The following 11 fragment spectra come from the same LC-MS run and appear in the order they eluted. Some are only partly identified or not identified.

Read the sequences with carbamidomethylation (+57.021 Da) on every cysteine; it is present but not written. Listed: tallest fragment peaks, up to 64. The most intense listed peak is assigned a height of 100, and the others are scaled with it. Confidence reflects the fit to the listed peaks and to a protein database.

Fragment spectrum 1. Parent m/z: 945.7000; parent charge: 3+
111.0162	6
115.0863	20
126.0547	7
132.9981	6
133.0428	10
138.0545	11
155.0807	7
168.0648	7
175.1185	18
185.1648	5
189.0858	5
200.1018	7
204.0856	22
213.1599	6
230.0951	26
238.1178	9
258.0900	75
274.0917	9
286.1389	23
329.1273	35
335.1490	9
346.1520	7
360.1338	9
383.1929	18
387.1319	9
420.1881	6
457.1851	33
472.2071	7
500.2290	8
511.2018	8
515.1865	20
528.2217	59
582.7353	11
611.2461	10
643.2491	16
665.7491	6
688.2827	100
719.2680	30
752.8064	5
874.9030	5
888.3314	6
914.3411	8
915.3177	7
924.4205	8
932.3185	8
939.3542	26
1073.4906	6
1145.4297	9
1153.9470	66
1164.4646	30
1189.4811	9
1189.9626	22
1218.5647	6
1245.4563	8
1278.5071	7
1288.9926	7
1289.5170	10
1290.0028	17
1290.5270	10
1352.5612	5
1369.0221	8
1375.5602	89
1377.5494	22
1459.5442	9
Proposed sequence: PCAQAPCEQQCEPGGPQGYSCHCR isolated at M+1
Estimated probability: 90%
Other possibilities: -
Chemical formula: C111H168N38O40S5
Calculated monoisotopic mass: 2833.0884 Da
Share of listed intensity explained: 70%
From protein: Endosialin (CD248, Q9HCU0)
Fragment annotation: 133.0428 imm C(cam), 155.0807 internal PG, 175.1185 y1, 200.1018 internal AQ, 230.0951 a2, 258.0900 b2, 329.1273 b3, 335.1490 y2, 360.1338 internal CAQ, 387.1319 internal PCE, 457.1851 b4, 472.2071 y3, 500.2290 a5, 515.1865 internal PCEQ, 528.2217 b5, 582.7353 y9(2+), 611.2461 y10(2+), 643.2491 internal PCEQQ, 688.2827 y12(2+), 719.2680 y5, 752.8064 y13(2+), 888.3314 y15-NH3(2+), 914.3411 b8, 939.3542 y7, 1145.4297 y19-NH3(2+), 1153.9470 y19(2+), 1164.4646 y9, 1278.5071 y11, 1369.0221 y23(2+), 1375.5602 y12, 1459.5442 b12

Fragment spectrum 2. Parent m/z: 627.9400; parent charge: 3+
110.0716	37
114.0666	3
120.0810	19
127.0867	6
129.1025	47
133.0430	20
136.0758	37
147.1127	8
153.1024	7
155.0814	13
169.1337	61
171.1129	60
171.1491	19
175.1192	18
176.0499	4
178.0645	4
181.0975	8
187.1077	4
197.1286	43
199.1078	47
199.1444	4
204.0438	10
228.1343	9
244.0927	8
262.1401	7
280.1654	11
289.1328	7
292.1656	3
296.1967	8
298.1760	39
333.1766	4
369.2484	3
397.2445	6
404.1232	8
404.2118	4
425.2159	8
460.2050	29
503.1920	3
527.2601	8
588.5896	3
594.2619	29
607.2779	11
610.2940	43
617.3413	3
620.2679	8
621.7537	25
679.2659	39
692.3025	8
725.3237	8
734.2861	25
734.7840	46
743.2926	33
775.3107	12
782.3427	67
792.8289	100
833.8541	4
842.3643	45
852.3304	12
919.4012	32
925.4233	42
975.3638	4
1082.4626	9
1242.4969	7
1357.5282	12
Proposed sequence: TPVVQDCYHGDGQSYR
Estimated probability: 90%
Other possibilities: -
Chemical formula: C79H116N24O28S
Calculated monoisotopic mass: 1880.8112 Da
Precursor error: -6.9 ppm
Share of listed intensity explained: 79%
From protein: Plasminogen (PLG, P00747)
Fragment annotation: 110.0716 imm H, 133.0430 imm C(cam), 136.0758 imm Y, 169.1337 internal PV-CO, 171.1129 a2, 171.1491 internal VV-CO, 175.1192 y1, 181.0975 b2-H2O, 197.1286 internal PV, 199.1078 b2, 199.1444 internal VV, 228.1343 internal VQ, 244.0927 internal QD, 280.1654 b3-H2O, 296.1967 internal PVV, 298.1760 b3, 369.2484 a4, 397.2445 b4, 404.1232 internal QDC, 425.2159 y3, 460.2050 y8(2+), 503.1920 internal VQDC, 594.2619 y15(3+), 610.2940 y5, 621.7537 y10(2+), 679.2659 y11(2+), 725.3237 y6, 734.2861 y12-H2O(2+), 734.7840 y12-NH3(2+), 743.2926 y12(2+), 782.3427 y7, 792.8289 y13(2+), 833.8541 y14-NH3(2+), 842.3643 y14(2+), 919.4012 y8, 1082.4626 y9, 1242.4969 y10, 1357.5282 y11

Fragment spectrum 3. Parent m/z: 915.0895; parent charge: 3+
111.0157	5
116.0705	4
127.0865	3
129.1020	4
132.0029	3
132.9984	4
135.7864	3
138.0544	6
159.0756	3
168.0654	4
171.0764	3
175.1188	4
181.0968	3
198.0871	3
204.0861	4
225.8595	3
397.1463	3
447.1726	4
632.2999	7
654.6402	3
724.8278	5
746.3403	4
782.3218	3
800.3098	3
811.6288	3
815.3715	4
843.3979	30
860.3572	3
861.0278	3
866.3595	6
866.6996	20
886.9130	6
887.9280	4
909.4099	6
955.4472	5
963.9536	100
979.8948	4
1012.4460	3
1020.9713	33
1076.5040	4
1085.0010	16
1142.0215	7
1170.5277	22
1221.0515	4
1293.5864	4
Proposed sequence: GTGSTGNQNPGSPRPGSTGTWNPGSSER
Estimated probability: 90%
Other possibilities: -
Chemical formula: C110H171N39O44
Calculated monoisotopic mass: 2742.2342 Da
Precursor error: +4.5 ppm
Share of listed intensity explained: 70%
From protein: Fibrinogen alpha chain (FGA, P02671)
Fragment annotation: 159.0756 b2, 175.1188 y1, 198.0871 b3-H2O, 632.2999 y6, 724.8278 b16-NH3(2+), 746.3403 y7, 800.3098 b9-NH3, 843.3979 y16(2+), 886.9130 y17(2+), 909.4099 precursor-NH3(3+), 955.4472 y19-NH3(2+), 963.9536 y19(2+), 1012.4460 y20-NH3(2+), 1020.9713 y20(2+), 1085.0010 y21(2+), 1142.0215 y22(2+), 1170.5277 y23(2+), 1221.0515 y24(2+), 1293.5864 b14-H2O

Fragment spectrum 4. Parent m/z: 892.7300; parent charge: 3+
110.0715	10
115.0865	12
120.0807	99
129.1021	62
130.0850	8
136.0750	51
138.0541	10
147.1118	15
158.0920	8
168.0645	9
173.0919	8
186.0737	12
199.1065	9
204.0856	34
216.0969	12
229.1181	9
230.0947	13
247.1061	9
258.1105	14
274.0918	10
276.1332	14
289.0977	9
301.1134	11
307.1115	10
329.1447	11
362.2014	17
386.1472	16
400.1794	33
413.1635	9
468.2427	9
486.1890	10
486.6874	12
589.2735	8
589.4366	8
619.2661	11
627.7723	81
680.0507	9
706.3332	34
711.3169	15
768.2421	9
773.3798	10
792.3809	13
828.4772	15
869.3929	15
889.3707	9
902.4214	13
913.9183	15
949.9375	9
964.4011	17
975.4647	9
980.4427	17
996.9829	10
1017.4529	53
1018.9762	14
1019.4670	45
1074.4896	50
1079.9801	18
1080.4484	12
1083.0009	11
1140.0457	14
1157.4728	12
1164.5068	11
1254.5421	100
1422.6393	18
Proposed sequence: KFQNSPAEDFQEPCQYSQESQK isolated at M+1
Estimated probability: 90%
Other possibilities: -
Chemical formula: C114H167N31O42S
Calculated monoisotopic mass: 2674.1606 Da
Share of listed intensity explained: 54%
From protein: Interleukin-6 receptor subunit alpha (IL6R, P08887)
Fragment annotation: 120.0807 imm F, 129.1021 y1-H2O, 130.0850 y1-NH3, 136.0750 imm Y, 147.1118 y1, 173.0919 y3-NH3(2+), 216.0969 internal SQ, 276.1332 internal FQ, 362.2014 y3, 386.1472 internal PCQ, 413.1635 internal PAED, 619.2661 y10-NH3(2+), 627.7723 y10(2+), 706.3332 y6, 711.3169 b12(2+), 773.3798 b7, 869.3929 y7, 902.4214 b8, 980.4427 y8-NH3, 1017.4529 b9, 1157.4728 y9, 1164.5068 b10, 1254.5421 y10

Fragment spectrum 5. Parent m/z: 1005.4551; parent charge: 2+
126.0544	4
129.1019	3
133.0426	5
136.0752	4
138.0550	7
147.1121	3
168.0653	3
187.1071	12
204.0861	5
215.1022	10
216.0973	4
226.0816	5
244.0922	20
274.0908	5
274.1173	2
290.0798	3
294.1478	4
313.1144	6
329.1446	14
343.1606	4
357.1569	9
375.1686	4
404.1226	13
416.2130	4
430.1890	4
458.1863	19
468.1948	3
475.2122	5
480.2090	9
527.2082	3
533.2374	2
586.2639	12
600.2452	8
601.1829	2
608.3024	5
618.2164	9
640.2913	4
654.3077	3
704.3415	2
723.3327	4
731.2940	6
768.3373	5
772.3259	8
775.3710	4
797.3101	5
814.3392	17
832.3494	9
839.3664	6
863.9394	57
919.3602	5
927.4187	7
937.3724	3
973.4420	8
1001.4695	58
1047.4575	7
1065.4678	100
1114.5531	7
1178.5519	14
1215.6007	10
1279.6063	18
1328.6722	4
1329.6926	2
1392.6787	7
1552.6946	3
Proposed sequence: DVNECLTIPEACKGEM(ox)K
Estimated probability: 99%
Other possibilities: -
Chemical formula: C81H136N22O31S3
Calculated monoisotopic mass: 2008.8904 Da
Precursor error: +2.6 ppm
Share of listed intensity explained: 74%
From protein: EGF-containing fibulin-like extracellular matrix protein 2 (EFEMP2, O95967)
Fragment annotation: 129.1019 y1-H2O, 133.0426 imm C(cam), 147.1121 y1, 187.1071 a2, 215.1022 b2, 216.0973 internal NE-CO, 226.0816 internal NE-H2O, 244.0922 internal NE, 290.0798 internal EC, 294.1478 y2, 329.1446 b3, 343.1606 internal VNE, 357.1569 internal CLT-H2O, 375.1686 internal CLT, 404.1226 internal NEC, 416.2130 y4-CH4SO, 430.1890 a4, 458.1863 b4, 480.2090 y4, 533.2374 y9(2+), 586.2639 internal PEACK, 601.1829 b5-NH3, 608.3024 y5, 618.2164 b5, 704.3415 y6-CH4SO, 731.2940 b6, 768.3373 y6, 775.3710 y7-CH4SO, 814.3392 b7-H2O, 832.3494 b7, 839.3664 y7, 927.4187 b8-H2O, 1001.4695 y9-CH4SO, 1047.4575 y9-H2O, 1065.4678 y9, 1114.5531 y10-CH4SO, 1178.5519 y10, 1215.6007 y11-CH4SO, 1279.6063 y11, 1392.6787 y12, 1552.6946 y13

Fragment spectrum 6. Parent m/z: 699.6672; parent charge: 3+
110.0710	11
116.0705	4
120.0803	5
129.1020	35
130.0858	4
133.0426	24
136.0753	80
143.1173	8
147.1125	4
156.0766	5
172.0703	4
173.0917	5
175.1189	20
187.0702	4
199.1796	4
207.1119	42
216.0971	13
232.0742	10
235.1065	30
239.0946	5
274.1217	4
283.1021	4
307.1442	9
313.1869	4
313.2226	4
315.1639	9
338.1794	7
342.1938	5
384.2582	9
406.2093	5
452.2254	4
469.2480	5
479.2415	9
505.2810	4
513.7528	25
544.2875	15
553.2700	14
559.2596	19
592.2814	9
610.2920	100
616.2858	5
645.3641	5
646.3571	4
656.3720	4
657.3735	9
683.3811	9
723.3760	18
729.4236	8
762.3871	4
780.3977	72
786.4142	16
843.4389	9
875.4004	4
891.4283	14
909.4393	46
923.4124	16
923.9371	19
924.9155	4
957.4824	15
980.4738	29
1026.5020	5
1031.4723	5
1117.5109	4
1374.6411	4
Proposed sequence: KLAACLEGNCAEGLGTNYR
Estimated probability: 99%
Other possibilities: -
Chemical formula: C86H141N27O30S2
Calculated monoisotopic mass: 2095.9779 Da
Precursor error: +0.9 ppm
Share of listed intensity explained: 65%
From protein: Prothrombin (F2, P00734)
Fragment annotation: 133.0426 imm C(cam), 136.0753 imm Y, 172.0703 internal GN, 175.1189 y1, 187.0702 internal EG, 216.0971 internal TN, 232.0742 internal AC, 274.1217 internal CL, 313.2226 b3, 338.1794 y2, 384.2582 b4, 452.2254 y3, 479.2415 b9(2+), 544.2875 b5, 553.2700 y4, 559.2596 b10(2+), 592.2814 y5-H2O, 610.2920 y5, 657.3735 b6, 723.3760 y6, 762.3871 y7-H2O, 780.3977 y7, 786.4142 b7, 843.4389 b8, 891.4283 y8-H2O, 909.4393 y8, 957.4824 b9, 980.4738 y9, 1117.5109 b10

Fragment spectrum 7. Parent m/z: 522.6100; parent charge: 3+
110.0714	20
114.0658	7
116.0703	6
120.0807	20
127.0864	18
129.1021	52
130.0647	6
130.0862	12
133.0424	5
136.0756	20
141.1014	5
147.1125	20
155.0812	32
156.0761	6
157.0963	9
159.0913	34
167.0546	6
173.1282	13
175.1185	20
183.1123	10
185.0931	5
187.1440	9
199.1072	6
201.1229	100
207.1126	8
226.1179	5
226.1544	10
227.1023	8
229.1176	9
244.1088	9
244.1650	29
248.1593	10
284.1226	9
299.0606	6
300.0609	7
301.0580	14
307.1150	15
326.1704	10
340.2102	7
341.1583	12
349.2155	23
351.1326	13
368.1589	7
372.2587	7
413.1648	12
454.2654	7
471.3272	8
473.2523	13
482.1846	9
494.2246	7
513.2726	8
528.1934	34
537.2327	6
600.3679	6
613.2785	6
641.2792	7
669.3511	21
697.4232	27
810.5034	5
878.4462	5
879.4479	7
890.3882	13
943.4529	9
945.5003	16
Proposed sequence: DLPGEEDLPEVKPK
Estimated probability: 90%
Other possibilities: -
Chemical formula: C69H112N16O25
Calculated monoisotopic mass: 1564.7985 Da
Precursor error: +6.2 ppm
Share of listed intensity explained: 48%
From protein: Carbonic anhydrase 9 (CA9, Q16790)
Fragment annotation: 129.1021 y1-H2O, 130.0862 y1-NH3, 147.1125 y1, 201.1229 a2, 226.1544 y2-H2O, 229.1176 b2, 244.1650 y2, 284.1226 internal PGE, 326.1704 b3, 340.2102 y6-H2O(2+), 349.2155 y6(2+), 372.2587 y3, 413.1648 internal PGEE, 454.2654 y8-H2O(2+), 471.3272 y4, 494.2246 b5-H2O, 528.1934 internal PGEED, 600.3679 y5, 613.2785 a6, 641.2792 b6, 669.3511 y12(2+), 697.4232 y6, 810.5034 y7

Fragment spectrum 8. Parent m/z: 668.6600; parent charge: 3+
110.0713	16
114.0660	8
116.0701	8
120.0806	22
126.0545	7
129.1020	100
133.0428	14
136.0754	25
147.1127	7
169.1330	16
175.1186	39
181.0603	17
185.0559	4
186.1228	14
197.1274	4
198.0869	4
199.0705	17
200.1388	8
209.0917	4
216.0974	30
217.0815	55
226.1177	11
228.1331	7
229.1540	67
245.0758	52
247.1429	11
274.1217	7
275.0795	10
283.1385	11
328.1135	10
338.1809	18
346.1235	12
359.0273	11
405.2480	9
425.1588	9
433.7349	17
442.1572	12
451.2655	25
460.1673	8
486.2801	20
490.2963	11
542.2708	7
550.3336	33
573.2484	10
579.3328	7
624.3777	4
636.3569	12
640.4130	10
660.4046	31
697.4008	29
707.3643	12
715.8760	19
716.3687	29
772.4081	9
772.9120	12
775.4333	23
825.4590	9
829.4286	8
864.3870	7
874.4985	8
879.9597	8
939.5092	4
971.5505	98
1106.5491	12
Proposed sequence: DETNICN(deam)GKPVDGLTTLR
Estimated probability: 98%
Other possibilities: -
Chemical formula: C82H138N24O32S
Calculated monoisotopic mass: 2002.9630 Da
Precursor error: -2.4 ppm
Share of listed intensity explained: 51%
From protein: Proteoglycan 4 (PRG4, Q92954)
Fragment annotation: 133.0428 imm C(cam), 169.1330 internal PV-CO, 175.1186 y1, 186.1228 y3-H2O(2+), 197.1274 internal PV, 198.0869 internal TN-H2O, 200.1388 internal NI-CO, 216.0974 internal TN, 217.0815 a2, 228.1331 internal NI, 245.0758 b2, 274.1217 internal IC, 328.1135 b3-H2O, 346.1235 b3, 442.1572 b4-H2O, 460.1673 b4, 486.2801 y9(2+), 490.2963 y4, 550.3336 y10(2+), 573.2484 b5, 636.3569 y12(2+), 660.4046 y6, 707.3643 y13-H2O(2+), 716.3687 y13(2+), 772.9120 y14(2+), 775.4333 y7, 874.4985 y8, 971.5505 y9

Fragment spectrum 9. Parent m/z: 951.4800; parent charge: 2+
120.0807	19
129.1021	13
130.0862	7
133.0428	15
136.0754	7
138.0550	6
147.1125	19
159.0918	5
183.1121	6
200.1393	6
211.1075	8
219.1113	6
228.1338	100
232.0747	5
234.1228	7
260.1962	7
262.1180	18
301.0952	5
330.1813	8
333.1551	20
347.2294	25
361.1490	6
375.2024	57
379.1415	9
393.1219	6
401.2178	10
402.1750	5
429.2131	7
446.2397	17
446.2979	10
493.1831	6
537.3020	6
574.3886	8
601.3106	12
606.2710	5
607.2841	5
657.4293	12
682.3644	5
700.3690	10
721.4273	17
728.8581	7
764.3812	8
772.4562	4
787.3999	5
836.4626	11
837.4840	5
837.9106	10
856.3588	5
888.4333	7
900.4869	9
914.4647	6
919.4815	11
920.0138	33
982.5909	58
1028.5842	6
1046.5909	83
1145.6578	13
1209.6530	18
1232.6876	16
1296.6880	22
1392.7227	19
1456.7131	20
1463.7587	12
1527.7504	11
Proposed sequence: INFACSYPLDM(ox)KVSLK
Estimated probability: 99%
Other possibilities: -
Chemical formula: C85H136N20O25S2
Calculated monoisotopic mass: 1900.9427 Da
Precursor error: +1.4 ppm
Share of listed intensity explained: 84%
From protein: Uromodulin (UMOD, P07911)
Fragment annotation: 120.0807 imm F, 129.1021 y1-H2O, 130.0862 y1-NH3, 133.0428 imm C(cam), 136.0754 imm Y, 147.1125 y1, 200.1393 a2, 211.1075 b2-NH3, 219.1113 internal FA, 228.1338 b2, 232.0747 internal AC, 234.1228 internal NF-CO, 260.1962 y2, 262.1180 internal NF, 333.1551 internal NFA, 347.2294 y3, 375.2024 b3, 379.1415 internal FAC, 429.2131 b4-NH3, 446.2397 b4, 446.2979 y4, 493.1831 internal NFAC, 574.3886 y5, 606.2710 b5, 657.4293 y6-CH4SO, 700.3690 internal PLDM(ox)KV, 721.4273 y6, 728.8581 y12(2+), 764.3812 y13(2+), 772.4562 y7-CH4SO, 836.4626 y7, 837.9106 y14(2+), 856.3588 b7, 919.4815 precursor-CH4SO(2+), 982.5909 y9-CH4SO, 1028.5842 y9-H2O, 1046.5909 y9, 1145.6578 y10-CH4SO, 1209.6530 y10, 1232.6876 y11-CH4SO, 1296.6880 y11, 1392.7227 y12-CH4SO, 1456.7131 y12, 1463.7587 y13-CH4SO, 1527.7504 y13

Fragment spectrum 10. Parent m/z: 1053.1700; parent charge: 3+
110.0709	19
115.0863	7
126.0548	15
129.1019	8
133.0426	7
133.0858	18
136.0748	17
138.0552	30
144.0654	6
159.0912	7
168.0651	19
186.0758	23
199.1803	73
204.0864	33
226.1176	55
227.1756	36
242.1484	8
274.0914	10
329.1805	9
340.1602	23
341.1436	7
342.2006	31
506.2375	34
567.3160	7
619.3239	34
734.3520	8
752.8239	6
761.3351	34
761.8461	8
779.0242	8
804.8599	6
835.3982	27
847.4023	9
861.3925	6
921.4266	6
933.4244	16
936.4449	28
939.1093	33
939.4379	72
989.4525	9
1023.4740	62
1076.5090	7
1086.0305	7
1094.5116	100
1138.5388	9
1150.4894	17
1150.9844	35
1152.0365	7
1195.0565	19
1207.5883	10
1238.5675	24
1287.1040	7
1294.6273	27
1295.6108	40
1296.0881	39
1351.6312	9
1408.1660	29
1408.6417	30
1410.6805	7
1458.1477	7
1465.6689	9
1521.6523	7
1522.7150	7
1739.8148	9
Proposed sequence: LLDPQNSNSPLTHGCLDSLASTTDICQAK isolated at M+1
Estimated probability: 80%
Other possibilities: LLDPQN(deam)SNSPLTHGCLDSLASTTDICQAK (10%)
A deamidated peptide is hard to tell from a heavier isotope of the unmodified one.
From protein: BMP and activin membrane-bound inhibitor homolog (BAMBI, Q13145)
Fragment annotation for the leading candidate: 110.0709 imm H, 129.1019 y1-H2O, 133.0426 imm C(cam), 199.1803 a2, 226.1176 internal PQ, 227.1756 b2, 329.1805 y3-NH3, 340.1602 internal PQN, 341.1436 internal DPQ, 342.2006 b3, 506.2375 y4, 567.3160 b5, 619.3239 y5, 734.3520 y6, 835.3982 y7, 861.3925 y16-H2O(2+), 936.4449 y8, 939.1093 y26(3+), 939.4379 y26(3+) iso1, 989.4525 y18(2+), 1023.4740 y9, 1076.5090 y10-H2O, 1094.5116 y10, 1195.0565 y22(2+), 1207.5883 y11, 1238.5675 y23(2+), 1287.1040 y24-NH3(2+), 1294.6273 y12, 1295.6108 y24(2+), 1408.1660 y26(2+), 1465.6689 y27(2+), 1522.7150 y14, 1739.8148 y16

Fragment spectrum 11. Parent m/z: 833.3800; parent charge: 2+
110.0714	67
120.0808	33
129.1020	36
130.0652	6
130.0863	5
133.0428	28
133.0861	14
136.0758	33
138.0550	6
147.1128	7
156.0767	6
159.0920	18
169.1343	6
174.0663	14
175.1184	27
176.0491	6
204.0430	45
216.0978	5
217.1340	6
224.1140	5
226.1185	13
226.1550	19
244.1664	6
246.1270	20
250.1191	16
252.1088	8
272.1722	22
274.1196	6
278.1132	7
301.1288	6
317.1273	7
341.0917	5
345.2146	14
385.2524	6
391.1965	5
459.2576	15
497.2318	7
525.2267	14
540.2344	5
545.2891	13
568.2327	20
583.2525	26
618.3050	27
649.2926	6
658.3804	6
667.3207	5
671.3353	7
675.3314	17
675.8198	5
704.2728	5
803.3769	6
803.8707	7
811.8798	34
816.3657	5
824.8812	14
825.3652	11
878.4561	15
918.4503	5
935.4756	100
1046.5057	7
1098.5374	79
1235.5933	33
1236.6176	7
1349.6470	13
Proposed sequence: (carb)-CINHYGGYLCLPR
Estimated probability: 90%
Other possibilities: -
Chemical formula: C72H108N22O20S2
Calculated monoisotopic mass: 1664.7552 Da
Precursor error: -5.8 ppm
Share of listed intensity explained: 62%
From protein: EGF-containing fibulin-like extracellular matrix protein 2 (EFEMP2, O95967)
Fragment annotation: 110.0714 imm H, 133.0428 imm C(cam), 136.0758 imm Y, 175.1184 y1, 176.0491 a1, 204.0430 b1, 224.1140 internal NH-CO, 246.1270 internal LC-CO, 252.1088 internal NH, 272.1722 y2, 274.1196 internal LC, 278.1132 internal YGG, 301.1288 internal HY, 317.1273 b2, 385.2524 y3, 391.1965 internal GGYL, 540.2344 a4, 545.2891 y4, 568.2327 b4, 618.3050 y10(2+), 658.3804 y5, 675.3314 y11(2+), 824.8812 precursor-NH3(2+), 878.4561 y7, 918.4503 y8-NH3, 935.4756 y8, 1098.5374 y9, 1235.5933 y10, 1349.6470 y11

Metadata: Sample from Homo sapiens. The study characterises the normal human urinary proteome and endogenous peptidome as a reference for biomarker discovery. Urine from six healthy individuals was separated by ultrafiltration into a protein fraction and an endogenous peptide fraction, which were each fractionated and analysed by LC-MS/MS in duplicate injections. Conditions of this sample: material: urine; clinical group: healthy; extract: protein fraction (ultrafiltration retentate, digested); fraction: fraction 6; method: LC-MS/MS, Q Exactive. The experiment used HCD for fragmentation.